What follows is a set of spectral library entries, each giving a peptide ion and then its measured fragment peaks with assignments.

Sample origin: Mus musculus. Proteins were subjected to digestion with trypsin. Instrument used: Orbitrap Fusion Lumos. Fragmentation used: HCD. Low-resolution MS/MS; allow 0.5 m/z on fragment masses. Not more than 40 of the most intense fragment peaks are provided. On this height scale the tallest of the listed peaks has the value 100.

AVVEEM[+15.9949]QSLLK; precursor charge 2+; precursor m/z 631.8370
129.08 13 "y1-H2O"; 143.06 31 "a2"; 147.13 22 "y1"; 171.12 37 "b2"
173.02 10; 183.11 33; 200.08 39; 201.07 18
229.06 15; 270.12 17 "b3"; 287.11 17; 401.15 11
434.24 11; 475.14 10; 476.05 13; 529.13 12
546.70 18 "y9^2"; 547.26 18; 587.76 11; 588.28 15 "y5"
600.27 11; 614.22 42; 615.18 13; 622.68 13 "p-H2O^2"
623.24 22; 623.74 13 "p-NH3^2"; 735.31 98 "y6"; 736.28 30 "y6 iso1"
808.34 13; 862.37 11 "a8"; 864.34 54 "y7"; 865.35 19 "y7 iso1"
977.43 30; 978.41 12; 993.42 38 "y8"; 994.44 27 "y8 iso1"
1064.54 100; 1065.52 51; 1092.54 33 "y9"; 1093.56 19 "y9 iso1"
Conf.: 0.99

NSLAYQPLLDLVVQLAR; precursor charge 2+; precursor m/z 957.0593
147.15 37; 149.07 15; 185.13 8 "b2-NH3"; 202.09 7 "b2"
203.13 11; 205.10 7; 221.14 7; 223.15 7
297.14 9 "b3-H2O"; 298.16 6; 315.24 21 "b3"; 342.15 17 "y3-NH3"
343.18 7; 369.18 6 "b4-NH3"; 386.16 20 "b4"; 411.21 8
455.27 9; 487.24 6 "y4"; 510.20 6; 524.25 7
621.37 6; 623.30 7; 736.34 8; 798.45 7 "y7"
849.45 8; 850.34 7; 913.47 10 "y8"; 939.37 8
947.91 6 "p-H2O^2"; 1039.47 7; 1103.98 6; 1195.00 7
1236.72 100 "y11"; 1237.70 49 "y11 iso1"; 1347.76 7 "y12-NH3"; 1364.76 22 "y12"
1365.70 9 "y12 iso1"; 1527.76 15 "y13"; 1528.79 13 "y13 iso1"; 1598.80 11 "y14"
Conf.: 0.90

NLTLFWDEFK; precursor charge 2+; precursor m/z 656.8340
120.09 23 "Imm-F"; 129.11 28 "y1-H2O"; 131.01 21; 147.09 57 "y1"
183.06 26; 185.15 16; 187.09 19; 200.16 81 "a2"
217.11 19; 228.08 46 "b2"; 294.08 16 "y2"; 311.17 27 "b3-H2O"
329.19 22 "b3"; 423.21 16 "y3"; 424.34 17 "b4-H2O"; 508.34 18
525.24 17; 525.97 18; 538.15 20 "y4"; 543.19 27 "y8^2"
544.16 16; 557.15 16; 567.47 19; 598.17 15
628.19 33; 629.22 36; 638.20 35; 639.04 67
647.24 16; 647.77 15; 648.19 34 "p-H2O^2"; 671.21 18
724.28 34 "y5"; 871.30 58 "y6"; 872.32 31 "y6 iso1"; 984.38 52 "y7"
985.36 22 "y7 iso1"; 1085.43 100 "y8"; 1086.39 57 "y8 iso1"; 1208.53 17
Conf.: 0.99

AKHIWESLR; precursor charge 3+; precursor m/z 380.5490
110.04 48 "Imm-H"; 120.06 27; 129.12 48; 130.09 29
136.05 27; 147.18 37; 159.15 69 "Imm-W"; 173.11 34
175.11 47 "y1"; 187.09 20; 200.16 23 "b2"; 209.03 31
223.12 19; 231.14 28; 251.10 19; 288.16 33 "y2"
299.24 17; 304.69 45; 305.17 17; 319.17 39 "b5^2 or b3-H2O"
320.04 17; 337.14 39 "b3"; 344.69 51; 345.20 17
362.06 34; 363.15 54; 364.06 16; 375.13 82 "y3"
376.16 17 "y3 iso1"; 422.20 16; 450.28 20 "b4"; 470.73 25 "y7^2"
486.26 25 "y4-H2O"; 504.26 100 "y4"; 505.19 28 "y4 iso1"; 532.21 16
550.30 25; 551.24 53; 559.21 19; 690.29 44 "y5"
Conf.: 0.99